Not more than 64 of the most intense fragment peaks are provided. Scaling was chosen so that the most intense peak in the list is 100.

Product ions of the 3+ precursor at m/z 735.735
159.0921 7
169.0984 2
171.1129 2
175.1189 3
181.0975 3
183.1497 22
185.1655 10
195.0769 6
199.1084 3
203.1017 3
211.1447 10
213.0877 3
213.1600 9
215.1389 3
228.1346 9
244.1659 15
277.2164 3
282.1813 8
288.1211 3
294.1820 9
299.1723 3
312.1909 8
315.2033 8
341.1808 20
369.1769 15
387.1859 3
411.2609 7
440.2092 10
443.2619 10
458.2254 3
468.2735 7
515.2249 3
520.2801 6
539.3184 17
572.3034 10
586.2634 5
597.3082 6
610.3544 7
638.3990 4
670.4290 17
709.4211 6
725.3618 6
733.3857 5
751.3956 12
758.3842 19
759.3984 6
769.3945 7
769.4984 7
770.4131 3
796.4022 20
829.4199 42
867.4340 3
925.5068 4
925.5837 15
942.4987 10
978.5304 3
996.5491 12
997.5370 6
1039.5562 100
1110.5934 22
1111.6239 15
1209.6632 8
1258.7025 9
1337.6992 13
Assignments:
- y2+, 244.1659
- y3+, 315.2033
- y4+, 443.2619
- y5+, 572.3034
- y6+, 758.3842
- y7+, 829.4199
- y8+, 942.4987
- y9+, 1039.5562
- y9++, 520.2801
- y10+, 1110.5934
- y11+, 1209.6632
- b3+, 288.1211
- b4+, 387.1859
- b5+, 458.2254
- b10+, 925.5068
- b11+, 996.5491
- b2-H2O+, 213.0877
- b4-H2O+, 369.1769
- b5-H2O+, 440.2092
- b8-H2O+, 751.3956
- b11-H2O+, 978.5304
- a2+, 203.1017
- AP internal, 169.0984
- VA internal, 171.1129
- PT-H2O internal, 181.0975
- PI-CO internal, 183.1497
- LV-CO internal, 185.1655
- PT internal, 199.1084
- PI internal, 211.1447
- LV internal, 213.1600
- TL internal, 215.1389
- GVA internal, 228.1346
- API internal, 282.1813
- PTL-H2O internal, 294.1820
- GAVA internal, 299.1723
- PTL internal, 312.1909
- PTLV internal, 411.2609
- AWEQ internal, 515.2249
- PTLVGA internal, 539.3184
- PIAWEQ internal, 725.3618
- imm(W), 159.0921
Match: ETGVAPTLVGAVAPIAWEQAPK, probability 0.99
Modifications: none
Protein: Aldo-keto reductase ausK (BJF96_g7746, A0A2J8ES32)
Organism: Verticillium dahliae
Measured neutral mass: 2204.183 Da
Order not shown by the fragments: E1-G3, P6-G10, P21-K22

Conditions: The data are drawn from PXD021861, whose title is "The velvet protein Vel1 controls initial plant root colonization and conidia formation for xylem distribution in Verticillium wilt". The sample was taken from Verticillium dahliae JR2. Conditions of this sample: strain: JR2; material: mycelium; medium: potato dextrose medium; time: 72 h growth; extract: GFP-Trap affinity pull-down. Protease for the digest: trypsin. The mass spectrometer used for acquisition was Q Exactive HF. Fragment peaks have been charge-reduced to 1+ wherever their charge could be determined.